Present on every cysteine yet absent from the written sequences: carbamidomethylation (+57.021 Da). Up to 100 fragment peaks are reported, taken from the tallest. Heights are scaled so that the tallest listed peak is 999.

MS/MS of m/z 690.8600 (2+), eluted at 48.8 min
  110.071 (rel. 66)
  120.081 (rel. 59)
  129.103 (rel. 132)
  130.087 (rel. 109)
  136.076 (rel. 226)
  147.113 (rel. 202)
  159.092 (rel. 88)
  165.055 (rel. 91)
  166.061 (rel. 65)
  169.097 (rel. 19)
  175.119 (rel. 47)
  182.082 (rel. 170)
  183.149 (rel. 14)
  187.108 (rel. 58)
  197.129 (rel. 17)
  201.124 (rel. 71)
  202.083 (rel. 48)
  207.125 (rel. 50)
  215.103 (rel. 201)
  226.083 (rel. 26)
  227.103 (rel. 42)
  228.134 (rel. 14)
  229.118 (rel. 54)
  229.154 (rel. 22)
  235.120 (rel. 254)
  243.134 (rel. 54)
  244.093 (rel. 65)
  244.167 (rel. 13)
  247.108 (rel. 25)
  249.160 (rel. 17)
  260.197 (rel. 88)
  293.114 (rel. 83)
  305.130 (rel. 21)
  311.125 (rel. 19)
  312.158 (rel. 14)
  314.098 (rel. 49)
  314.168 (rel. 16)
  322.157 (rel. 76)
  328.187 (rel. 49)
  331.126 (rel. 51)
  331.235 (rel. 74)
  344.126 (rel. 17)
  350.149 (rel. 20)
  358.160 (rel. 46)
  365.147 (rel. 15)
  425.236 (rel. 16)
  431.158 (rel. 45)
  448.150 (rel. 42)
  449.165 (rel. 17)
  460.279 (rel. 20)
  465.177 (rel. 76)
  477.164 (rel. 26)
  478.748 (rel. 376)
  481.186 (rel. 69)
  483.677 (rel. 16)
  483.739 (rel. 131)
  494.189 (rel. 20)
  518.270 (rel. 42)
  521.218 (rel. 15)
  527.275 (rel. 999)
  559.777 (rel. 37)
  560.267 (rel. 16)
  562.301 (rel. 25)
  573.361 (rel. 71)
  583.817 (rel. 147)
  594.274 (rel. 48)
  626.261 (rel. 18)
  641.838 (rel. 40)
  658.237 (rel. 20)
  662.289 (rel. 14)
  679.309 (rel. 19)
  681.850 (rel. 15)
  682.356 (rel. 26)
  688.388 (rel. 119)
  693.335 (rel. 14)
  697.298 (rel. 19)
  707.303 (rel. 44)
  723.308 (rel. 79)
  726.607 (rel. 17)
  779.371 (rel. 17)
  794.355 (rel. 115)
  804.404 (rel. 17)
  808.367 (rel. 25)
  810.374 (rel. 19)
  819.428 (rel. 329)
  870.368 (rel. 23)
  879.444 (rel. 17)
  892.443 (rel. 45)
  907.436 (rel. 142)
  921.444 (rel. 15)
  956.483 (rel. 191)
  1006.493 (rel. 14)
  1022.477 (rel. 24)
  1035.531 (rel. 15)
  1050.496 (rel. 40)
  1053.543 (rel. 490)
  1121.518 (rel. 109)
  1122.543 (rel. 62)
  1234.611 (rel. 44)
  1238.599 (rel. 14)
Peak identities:
ion	m/z
y1	147.113
y2	260.197
y3	331.235
y4	460.279
y5	573.361
y6	688.388
y7	819.428
y8	956.483
y8 2+	478.748
y9	1053.543
y9 2+	527.275
y10 2+	583.817
b2	215.103
b3	328.187
b4	425.236
b5	562.301
b6	693.335
b7	808.367
b8	921.444
b9	1050.496
b11	1234.611
y1-H2O	129.103
y1-NH3	130.087
y9-H2O	1035.531
y9-H2O 2+	518.270
a2	187.108
parent-NH3 2+	682.356
DI-CO internal	201.124
PH-CO internal	207.125
DI internal	229.118
PH internal	235.120
IE internal	243.134
DIE internal	358.160
PHMD internal	481.186
PHMDI internal	594.274
imm(H)	110.071
Assignment: VDIPHMDIEALK, probability 0.90
Molecular formula: C61H101N15O19S; Bonds covered: 10 of 11; From protein: Large ribosomal subunit protein uL1 (RPL10A, P62906); Organism: Homo sapiens; Observed mass: 1379.705 Da; Residues the ladder does not order: V1-D2

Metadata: Origin (species): Homo sapiens. Dissociation method: HCD.